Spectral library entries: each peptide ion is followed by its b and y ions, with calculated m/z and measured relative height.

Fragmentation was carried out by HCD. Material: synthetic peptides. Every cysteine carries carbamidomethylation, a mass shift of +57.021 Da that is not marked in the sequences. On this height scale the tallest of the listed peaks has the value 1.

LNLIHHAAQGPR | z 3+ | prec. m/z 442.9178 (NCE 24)
175.119 (0.05) y1
228.134 (0.37) b2
300.167 (0.02) y6^2
329.193 (0.04) y3
341.218 (0.11) b3
364.714 (0.03) b6^2
368.696 (0.07) y7^2
400.232 (0.07) b7^2
435.751 (0.05) b8^2
437.226 (0.91) y8^2
457.252 (0.08) y4
493.768 (0.42) y9^2
499.780 (0.04) b9^2
528.289 (0.09) y5
528.291 (0.09) b10^2
550.310 (1.00) y10^2
599.326 (0.17) y6
607.331 (0.86) y11^2
736.385 (0.11) y7
873.444 (0.03) y8

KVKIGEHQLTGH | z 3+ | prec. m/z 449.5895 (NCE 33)
156.077 (1.00) y1
213.098 (0.33) y2
214.119 (0.01) y4^2
228.171 (0.16) b2
278.148 (0.01) y5^2
314.146 (0.23) y3
328.211 (0.01) b6^2
346.677 (0.16) y6^2
356.266 (0.01) b3
396.740 (0.10) b7^2
411.199 (0.01) y7^2
427.230 (0.18) y4
439.709 (0.15) y8^2
460.769 (0.08) b8^2
469.350 (0.01) b4
496.251 (0.19) y9^2
517.311 (0.02) b9^2
555.289 (0.07) y5
560.299 (0.32) y10^2
567.835 (0.01) b10^2
596.346 (0.03) b11^2
609.833 (0.13) y11^2
655.414 (0.01) b6
692.347 (0.06) y6
792.473 (0.03) b7
821.390 (0.01) y7
878.411 (0.10) y8
991.496 (0.06) y9

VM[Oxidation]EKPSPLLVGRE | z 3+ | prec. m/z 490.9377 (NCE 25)
148.060 (0.01) y1
230.629 (0.10) y4^2
247.111 (0.12) b2
287.171 (0.14) y5^2
301.154 (0.02) b5^2
304.162 (0.01) y2
344.670 (0.03) b6^2
361.183 (0.58) y3
376.154 (0.04) b3
392.240 (0.26) y7^2
393.197 (0.47) b7^2
449.739 (0.53) b8^2
460.251 (1.00) y4
484.282 (0.05) y9^2
504.249 (0.02) b4
506.281 (0.27) b9^2
548.330 (0.03) y10^2
555.815 (0.03) b10^2
573.336 (0.74) y5
584.326 (0.01) b11^2
601.301 (0.01) b5
612.851 (0.15) y11^2
662.376 (0.01) b12^2
686.369 (0.26) y12^2
688.333 (0.09) b6
783.472 (0.03) y7
870.504 (0.01) y8
898.470 (0.16) b8
967.557 (0.05) y9
1011.554 (0.05) b9

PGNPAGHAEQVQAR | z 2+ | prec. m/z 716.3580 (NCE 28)
155.081 (0.11) b2
175.119 (0.11) y1
246.156 (0.05) y2
269.124 (0.40) b3
366.177 (0.08) b4
374.215 (0.08) y3
437.214 (0.11) b5
469.744 (0.06) y8^2
473.283 (0.05) y4
494.236 (0.09) b6
498.254 (0.06) y9^2
533.773 (0.03) y10^2
582.299 (1.00) y11^2
601.342 (0.11) y5
629.302 (0.01) b13^2
631.295 (0.16) b7
639.321 (0.31) y12^2
667.832 (0.24) y13^2
702.332 (0.09) b8
730.384 (0.16) y6
801.421 (0.28) y7
831.374 (0.09) b9
938.480 (0.19) y8
959.433 (0.02) b10
995.502 (0.31) y9
1058.501 (0.03) b11
1066.539 (0.07) y10
1163.592 (0.23) y11
1186.560 (0.03) b12
1257.597 (0.02) b13

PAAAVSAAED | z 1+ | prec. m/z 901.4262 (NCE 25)
169.097 (0.04) b2
240.134 (0.21) b3
263.087 (0.02) y2
311.171 (0.77) b4
334.124 (0.02) y3
405.162 (0.02) y4
410.240 (1.00) b5
492.194 (0.08) y5
497.272 (0.39) b6
568.309 (0.45) b7
591.262 (0.13) y6
639.346 (0.63) b8
662.299 (0.06) y7
733.336 (0.05) y8
768.389 (0.54) b9
804.373 (0.01) y9

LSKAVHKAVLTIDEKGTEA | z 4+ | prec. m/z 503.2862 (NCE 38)
201.123 (0.46) b2
219.098 (0.04) y2
318.695 (0.10) b6^2
329.218 (0.13) b3
382.742 (0.17) b7^2
383.577 (0.05) b11^3
400.255 (0.45) b4
418.261 (0.54) b8^2
467.795 (0.57) b9^2
499.324 (0.22) b5
505.262 (0.55) y5
524.337 (0.39) b10^2
574.861 (0.50) b11^2
634.304 (0.37) y6
636.383 (0.40) b6
687.877 (0.04) y13^2
688.917 (0.12) b13^2
749.331 (1.00) y7
764.478 (0.15) b7
835.515 (0.20) b8
862.415 (0.11) y8
934.583 (0.21) b9
1047.667 (0.07) b10
1148.715 (0.05) b11